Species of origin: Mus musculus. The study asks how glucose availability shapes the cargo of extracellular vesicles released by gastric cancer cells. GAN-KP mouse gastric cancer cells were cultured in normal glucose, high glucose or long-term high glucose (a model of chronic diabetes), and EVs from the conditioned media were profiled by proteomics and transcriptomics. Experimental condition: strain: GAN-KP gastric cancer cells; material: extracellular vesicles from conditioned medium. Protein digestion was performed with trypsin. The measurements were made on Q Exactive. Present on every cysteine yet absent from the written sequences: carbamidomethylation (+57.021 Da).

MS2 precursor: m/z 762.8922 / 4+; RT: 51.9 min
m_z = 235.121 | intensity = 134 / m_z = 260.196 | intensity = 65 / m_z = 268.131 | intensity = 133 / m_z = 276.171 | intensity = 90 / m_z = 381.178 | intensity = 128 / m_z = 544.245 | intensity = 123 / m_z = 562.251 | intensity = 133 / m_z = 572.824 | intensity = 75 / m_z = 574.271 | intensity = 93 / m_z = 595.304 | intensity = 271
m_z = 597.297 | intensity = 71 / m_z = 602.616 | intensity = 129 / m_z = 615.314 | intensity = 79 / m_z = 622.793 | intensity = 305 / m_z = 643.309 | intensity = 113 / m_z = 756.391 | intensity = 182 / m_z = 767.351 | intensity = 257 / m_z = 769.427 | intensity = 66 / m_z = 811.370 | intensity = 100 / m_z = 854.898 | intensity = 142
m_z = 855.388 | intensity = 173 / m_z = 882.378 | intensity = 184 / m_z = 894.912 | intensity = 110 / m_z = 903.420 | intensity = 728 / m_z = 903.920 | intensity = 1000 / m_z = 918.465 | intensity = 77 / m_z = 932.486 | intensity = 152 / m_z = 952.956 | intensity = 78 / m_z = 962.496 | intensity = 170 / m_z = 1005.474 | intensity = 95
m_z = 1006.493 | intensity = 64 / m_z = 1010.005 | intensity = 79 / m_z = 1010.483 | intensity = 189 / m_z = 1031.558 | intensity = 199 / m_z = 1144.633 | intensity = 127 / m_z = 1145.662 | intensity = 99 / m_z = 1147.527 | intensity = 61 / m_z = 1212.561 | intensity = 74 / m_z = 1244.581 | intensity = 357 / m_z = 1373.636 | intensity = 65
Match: FKLPPGEYVLVPSTFEPHKDGDFCIR [firm]
Modifications: only the fixed ones | Precursor error: +6.0 ppm | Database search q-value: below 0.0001
Annotation:
  235.121 internal-PH
  276.171 b2
  381.178 internal-PPGE
  544.245 internal-PPGEY
  562.251 internal-PSTFE
  572.824 b10^2+
  574.271 y9^2+
  595.304 y4
  602.616 y15^3+
  622.793 y10^2+
  643.309 internal-PPGEYV
  767.351 y6
  769.427 b7
  811.370 y13^2+
  854.898 y14^2+
  882.378 y7
  894.912 y15-NH3^2+
  903.420 y15^2+
  903.920 y15^2+ isotope
  932.486 b8
  952.956 y16^2+
  1010.483 y8
  1031.558 b9
  1144.633 b10
  1147.527 y9
  1244.581 y10
  1373.636 y11